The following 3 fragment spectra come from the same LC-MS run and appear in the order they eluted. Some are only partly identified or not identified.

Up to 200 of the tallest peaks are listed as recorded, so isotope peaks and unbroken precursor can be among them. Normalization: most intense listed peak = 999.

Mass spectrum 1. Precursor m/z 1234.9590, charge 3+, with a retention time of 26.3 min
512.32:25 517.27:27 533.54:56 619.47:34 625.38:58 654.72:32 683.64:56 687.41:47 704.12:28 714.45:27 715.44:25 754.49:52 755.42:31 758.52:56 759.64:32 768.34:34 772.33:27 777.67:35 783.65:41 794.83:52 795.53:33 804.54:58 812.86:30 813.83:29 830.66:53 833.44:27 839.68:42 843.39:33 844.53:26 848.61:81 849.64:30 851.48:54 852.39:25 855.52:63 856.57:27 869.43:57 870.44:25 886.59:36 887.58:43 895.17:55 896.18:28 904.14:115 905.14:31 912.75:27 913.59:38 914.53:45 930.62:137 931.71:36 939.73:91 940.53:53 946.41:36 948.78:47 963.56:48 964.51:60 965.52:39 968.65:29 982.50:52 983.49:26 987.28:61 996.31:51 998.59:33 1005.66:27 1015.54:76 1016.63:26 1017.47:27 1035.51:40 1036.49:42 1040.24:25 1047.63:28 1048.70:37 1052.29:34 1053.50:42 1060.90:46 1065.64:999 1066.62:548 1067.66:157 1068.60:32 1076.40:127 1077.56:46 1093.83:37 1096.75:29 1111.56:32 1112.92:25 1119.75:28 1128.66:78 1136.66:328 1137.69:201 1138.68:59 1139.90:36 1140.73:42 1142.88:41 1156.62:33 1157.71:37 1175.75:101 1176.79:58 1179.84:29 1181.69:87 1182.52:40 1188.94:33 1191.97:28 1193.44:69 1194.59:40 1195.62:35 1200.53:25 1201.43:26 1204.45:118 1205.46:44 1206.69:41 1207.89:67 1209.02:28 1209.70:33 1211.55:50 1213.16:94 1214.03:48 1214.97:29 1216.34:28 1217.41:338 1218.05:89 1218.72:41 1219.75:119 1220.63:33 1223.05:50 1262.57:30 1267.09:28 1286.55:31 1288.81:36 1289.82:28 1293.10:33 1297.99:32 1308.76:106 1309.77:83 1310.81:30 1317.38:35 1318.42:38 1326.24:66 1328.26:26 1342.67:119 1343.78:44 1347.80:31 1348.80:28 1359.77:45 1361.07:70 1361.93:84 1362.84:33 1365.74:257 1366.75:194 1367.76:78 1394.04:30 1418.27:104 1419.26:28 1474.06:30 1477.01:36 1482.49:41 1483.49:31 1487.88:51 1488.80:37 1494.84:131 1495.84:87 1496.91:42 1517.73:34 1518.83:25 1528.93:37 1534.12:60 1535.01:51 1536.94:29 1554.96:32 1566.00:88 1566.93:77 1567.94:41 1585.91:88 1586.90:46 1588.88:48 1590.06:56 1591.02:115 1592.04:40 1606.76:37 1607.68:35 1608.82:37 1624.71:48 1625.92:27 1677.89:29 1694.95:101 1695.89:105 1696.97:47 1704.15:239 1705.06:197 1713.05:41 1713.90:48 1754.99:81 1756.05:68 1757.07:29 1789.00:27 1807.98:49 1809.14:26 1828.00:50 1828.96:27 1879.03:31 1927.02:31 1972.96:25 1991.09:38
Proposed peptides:
1. FKMNIANTVISQENSSLQSMGTDQLLDLFTLDK at M+1: 70%
2. FKMNIANTVISQEN(+0.98)SSLQSMGTDQLLDLFTLDK: 5%
Fragment matches for the first candidate: b(17)-H2O(2+) 930.62, b(11) 1219.75, y(16)-H2O(2+) 904.14, b(14) or y(29)(2+) 1591.02, b(17)(2+) 939.73, y(8) 964.51, y(7) 851.48, y(8) isotope 965.52, b(11) isotope 1220.63, b(12) 1347.80, b(15) 1677.89, b(12) isotope 1348.80, y(7) isotope 852.39

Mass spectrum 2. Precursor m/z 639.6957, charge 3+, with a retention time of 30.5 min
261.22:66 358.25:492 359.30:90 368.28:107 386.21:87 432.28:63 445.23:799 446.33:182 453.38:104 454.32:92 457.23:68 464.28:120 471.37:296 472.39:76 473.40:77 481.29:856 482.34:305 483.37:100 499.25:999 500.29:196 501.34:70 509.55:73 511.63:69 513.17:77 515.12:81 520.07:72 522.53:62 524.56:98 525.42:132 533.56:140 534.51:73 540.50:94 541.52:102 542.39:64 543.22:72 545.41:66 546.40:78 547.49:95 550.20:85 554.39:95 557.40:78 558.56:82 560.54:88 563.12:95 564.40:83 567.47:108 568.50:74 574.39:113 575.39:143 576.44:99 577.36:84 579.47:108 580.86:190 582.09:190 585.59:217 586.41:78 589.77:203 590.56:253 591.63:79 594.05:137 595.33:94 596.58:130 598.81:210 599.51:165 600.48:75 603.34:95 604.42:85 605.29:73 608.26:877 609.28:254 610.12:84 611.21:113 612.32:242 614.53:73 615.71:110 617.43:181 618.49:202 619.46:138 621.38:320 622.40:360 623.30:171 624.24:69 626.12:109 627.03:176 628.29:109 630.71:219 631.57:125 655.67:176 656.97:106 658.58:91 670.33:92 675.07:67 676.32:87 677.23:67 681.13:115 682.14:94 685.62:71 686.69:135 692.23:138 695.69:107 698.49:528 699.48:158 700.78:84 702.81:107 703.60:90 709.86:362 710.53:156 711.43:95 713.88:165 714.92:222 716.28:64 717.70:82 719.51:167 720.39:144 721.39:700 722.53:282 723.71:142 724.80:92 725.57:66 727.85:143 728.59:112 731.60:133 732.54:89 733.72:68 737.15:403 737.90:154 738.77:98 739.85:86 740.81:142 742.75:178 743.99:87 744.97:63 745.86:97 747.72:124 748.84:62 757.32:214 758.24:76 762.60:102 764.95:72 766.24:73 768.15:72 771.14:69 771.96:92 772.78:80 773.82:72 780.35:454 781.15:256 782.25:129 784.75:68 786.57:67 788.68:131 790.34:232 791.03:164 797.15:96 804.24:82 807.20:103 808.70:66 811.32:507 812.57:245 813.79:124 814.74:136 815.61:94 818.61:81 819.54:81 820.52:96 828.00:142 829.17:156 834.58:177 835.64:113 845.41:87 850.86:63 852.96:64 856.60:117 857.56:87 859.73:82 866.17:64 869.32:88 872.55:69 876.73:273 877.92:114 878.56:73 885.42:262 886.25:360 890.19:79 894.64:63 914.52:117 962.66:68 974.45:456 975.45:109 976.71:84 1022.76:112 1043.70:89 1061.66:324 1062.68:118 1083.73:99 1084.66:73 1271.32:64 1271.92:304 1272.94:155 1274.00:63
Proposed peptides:
1. GLNTIPLFVQLLYSPIE: 99%
Fragment matches: b(5) 499.25, y(5) 608.26, b(5)-H2O 481.29, y(4) 445.23, y(6) 721.39, y(3) 358.25, b(14)(2+) 780.35, b(13)(2+) 737.15, y(9) 1061.66, b(5)-H2O isotope 482.34, y(6) isotope 722.53, y(5) isotope 609.28, b(5) isotope 500.29, y(4) isotope 446.33, b(15)(2+) 829.17, y(9) isotope 1062.68, b(8) 856.60, b(10) 1083.73, y(3) isotope 359.30, b(4) 386.21, b(10) isotope 1084.66, y(8) 962.66, y(2) 261.22

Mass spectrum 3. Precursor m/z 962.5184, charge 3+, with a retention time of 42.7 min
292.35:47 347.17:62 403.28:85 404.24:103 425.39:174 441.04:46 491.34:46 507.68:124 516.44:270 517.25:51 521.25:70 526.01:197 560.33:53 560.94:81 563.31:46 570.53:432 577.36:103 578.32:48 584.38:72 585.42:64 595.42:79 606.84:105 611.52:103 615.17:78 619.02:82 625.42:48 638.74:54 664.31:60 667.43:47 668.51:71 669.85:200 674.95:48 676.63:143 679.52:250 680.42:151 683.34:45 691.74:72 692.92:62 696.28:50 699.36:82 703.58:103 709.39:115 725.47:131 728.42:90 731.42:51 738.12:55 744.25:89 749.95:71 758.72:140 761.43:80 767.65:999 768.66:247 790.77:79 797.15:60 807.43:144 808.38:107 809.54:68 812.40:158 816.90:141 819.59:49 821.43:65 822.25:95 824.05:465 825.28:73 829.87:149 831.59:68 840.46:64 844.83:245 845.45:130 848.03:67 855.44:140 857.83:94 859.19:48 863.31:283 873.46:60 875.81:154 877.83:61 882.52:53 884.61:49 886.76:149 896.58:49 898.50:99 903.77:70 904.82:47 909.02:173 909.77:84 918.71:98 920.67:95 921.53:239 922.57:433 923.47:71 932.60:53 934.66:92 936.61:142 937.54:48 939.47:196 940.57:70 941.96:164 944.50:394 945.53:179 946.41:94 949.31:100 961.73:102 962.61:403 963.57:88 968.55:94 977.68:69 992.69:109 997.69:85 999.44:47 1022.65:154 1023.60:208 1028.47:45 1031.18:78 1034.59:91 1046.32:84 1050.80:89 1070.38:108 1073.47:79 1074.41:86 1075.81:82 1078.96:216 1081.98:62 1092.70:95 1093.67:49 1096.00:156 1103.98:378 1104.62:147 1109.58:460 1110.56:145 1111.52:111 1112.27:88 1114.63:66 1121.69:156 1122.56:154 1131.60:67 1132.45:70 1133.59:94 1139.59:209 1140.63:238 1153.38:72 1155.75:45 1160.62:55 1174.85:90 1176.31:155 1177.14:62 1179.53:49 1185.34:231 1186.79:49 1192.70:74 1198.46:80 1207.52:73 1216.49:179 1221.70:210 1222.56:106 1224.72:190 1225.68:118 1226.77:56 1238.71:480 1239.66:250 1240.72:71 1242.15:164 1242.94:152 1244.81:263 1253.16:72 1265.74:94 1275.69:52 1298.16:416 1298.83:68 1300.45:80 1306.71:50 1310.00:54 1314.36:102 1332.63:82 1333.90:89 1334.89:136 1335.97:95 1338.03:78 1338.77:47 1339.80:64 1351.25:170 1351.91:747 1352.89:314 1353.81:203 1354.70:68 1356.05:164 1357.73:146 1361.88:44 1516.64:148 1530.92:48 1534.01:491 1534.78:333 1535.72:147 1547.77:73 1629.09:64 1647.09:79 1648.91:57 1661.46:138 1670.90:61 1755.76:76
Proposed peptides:
1. Q(+0.98)ILGQLDGGSVAVLPVIDSTNQYLLDR: 65%
2. QILGQ(+0.98)LDGGSVAVLPVIDSTNQYLLDR: 15%
Fragment matches for the first candidate: y(13)(2+) 767.65, y(13) 1534.01, y(14)(2+) 824.05, y(9) 1109.58, b(22)(2+) 1103.98, y(4) 516.44, y(5) 679.52, y(7) 921.53, b(12) 1140.63, y(10) 1224.72, y(16)(2+) 909.02, b(24)(2+) 1242.15, y(8) 1022.65, y(9) isotope 1110.56, y(6) 807.43, b(15)(2+) 725.47, y(10) isotope 1225.68, y(24)(2+) 1265.74, y(3) 403.28, y(14) 1647.09, y(4) isotope 517.25

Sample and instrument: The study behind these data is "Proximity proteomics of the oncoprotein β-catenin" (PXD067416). The sample was prepared from Homo sapiens. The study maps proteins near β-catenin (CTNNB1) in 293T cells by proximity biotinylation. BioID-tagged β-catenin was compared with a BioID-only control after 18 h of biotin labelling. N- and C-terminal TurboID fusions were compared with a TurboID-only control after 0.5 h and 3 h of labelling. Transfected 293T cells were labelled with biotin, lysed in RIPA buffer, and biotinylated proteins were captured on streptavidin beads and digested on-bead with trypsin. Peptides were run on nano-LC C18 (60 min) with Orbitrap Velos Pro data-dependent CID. Conditions of this sample: strain: HEK293T; material: cells, streptavidin pull-down of biotinylated proteins; genotype: BioID-CTNNB1 fusion, transient; treatment: biotin; dose: 50 µM biotin; time: 18 h biotin labelling; medium: DMEM with 10% fetal bovine serum. Proteins were digested with trypsin. Spectra were recorded on LTQ Orbitrap Velos using CID fragmentation. Expect fragment mass errors of up to 0.5 m/z.